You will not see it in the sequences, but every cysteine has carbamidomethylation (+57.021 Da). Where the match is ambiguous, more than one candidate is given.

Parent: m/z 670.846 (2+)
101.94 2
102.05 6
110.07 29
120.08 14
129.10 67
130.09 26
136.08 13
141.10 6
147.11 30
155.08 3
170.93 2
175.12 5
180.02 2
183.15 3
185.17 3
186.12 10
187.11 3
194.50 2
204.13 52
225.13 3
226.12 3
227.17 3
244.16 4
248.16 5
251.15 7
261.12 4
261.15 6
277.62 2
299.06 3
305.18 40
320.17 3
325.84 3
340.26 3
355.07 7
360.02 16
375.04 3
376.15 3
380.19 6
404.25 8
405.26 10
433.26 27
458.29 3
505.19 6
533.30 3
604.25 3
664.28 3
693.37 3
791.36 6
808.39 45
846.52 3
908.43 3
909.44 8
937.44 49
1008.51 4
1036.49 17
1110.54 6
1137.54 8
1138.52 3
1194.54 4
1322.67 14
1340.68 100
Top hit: RYIPYDEVTGK (prob. 99%)
Modifications: none
Chemical formula: C61H93N15O19
Matched intensity: 72%
Backbone bonds with an ion: 8 of 10
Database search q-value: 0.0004
Stretches of unproven order: R1-Y2, P4-Y5
Explained peaks: imm E = 102.05, y(1)-H2O = 129.10, y(1)-NH3 = 130.09, imm Y = 136.08, y(1) = 147.11, y(2)-H2O = 186.12, y(2)-NH3 = 187.11, y(2) = 204.13, internal PY = 261.12, y(3) = 305.18, b(2) = 320.17, internal PYD = 376.15, y(4) = 404.25, a(3) = 405.26, b(3) = 433.26, y(5) = 533.30, b(5) = 693.37, b(6)-NH3 = 791.36, b(6) = 808.39, y(8) = 908.43, b(7) = 937.44, a(8) = 1008.51, b(8) = 1036.49, precursor = 1340.68

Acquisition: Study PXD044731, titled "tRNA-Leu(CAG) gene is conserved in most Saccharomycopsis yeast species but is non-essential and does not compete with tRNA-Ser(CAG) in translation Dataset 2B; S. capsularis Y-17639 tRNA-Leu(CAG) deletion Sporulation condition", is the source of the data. The sample was prepared from Saccharomycopsis capsularis. The study asks whether the conserved tRNA-Leu(CAG) gene in Saccharomycopsis yeasts, which translate CUG as serine, contributes to translation, particularly during sporulation. This dataset covers a tRNA-Leu(CAG) deletion strain of S. capsularis grown under sporulation conditions, analysed by shotgun proteomics to check how CUG codons are translated. Conditions of this sample: strain: NRRL Y-17639; genotype: tRNA-Leu(CAG) deletion; material: cells; treatment: sporulation condition; medium: YM agar; time: 24 days at 25 °C. Digestion of the proteins employed trypsin. Spectrometer: Q Exactive. Charge deconvolution was applied to those fragments whose charge was readable.